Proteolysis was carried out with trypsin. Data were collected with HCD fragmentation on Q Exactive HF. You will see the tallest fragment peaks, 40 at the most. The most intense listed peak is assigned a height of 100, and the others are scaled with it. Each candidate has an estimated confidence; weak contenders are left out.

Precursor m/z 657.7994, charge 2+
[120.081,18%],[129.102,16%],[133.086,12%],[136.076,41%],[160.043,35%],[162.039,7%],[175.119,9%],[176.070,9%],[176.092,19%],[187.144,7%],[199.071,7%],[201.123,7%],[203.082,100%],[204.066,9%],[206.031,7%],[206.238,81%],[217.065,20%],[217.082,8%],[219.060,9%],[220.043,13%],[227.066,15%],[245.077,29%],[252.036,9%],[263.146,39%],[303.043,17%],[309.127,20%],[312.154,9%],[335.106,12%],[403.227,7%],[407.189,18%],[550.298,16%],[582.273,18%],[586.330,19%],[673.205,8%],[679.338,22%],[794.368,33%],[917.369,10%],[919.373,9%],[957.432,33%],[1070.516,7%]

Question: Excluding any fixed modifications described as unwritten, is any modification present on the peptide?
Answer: No, there is none to report.

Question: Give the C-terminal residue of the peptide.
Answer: R = arginine.

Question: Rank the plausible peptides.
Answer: EDIYDEFVER
P(correct): 99%

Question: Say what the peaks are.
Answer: imm. F at 120.08 | imm. Y at 136.08 | y(1) at 175.12 | a(2) at 217.08 | b(2)-H2O at 227.07 | b(2) at 245.08 | y(3) at 403.23 | y(4) at 550.30 | y(5) at 679.34 | y(6) at 794.37 | y(7) at 957.43 | y(8) at 1070.52

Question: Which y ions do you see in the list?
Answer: y1, y3, y4, y5, y6, y7 and y8.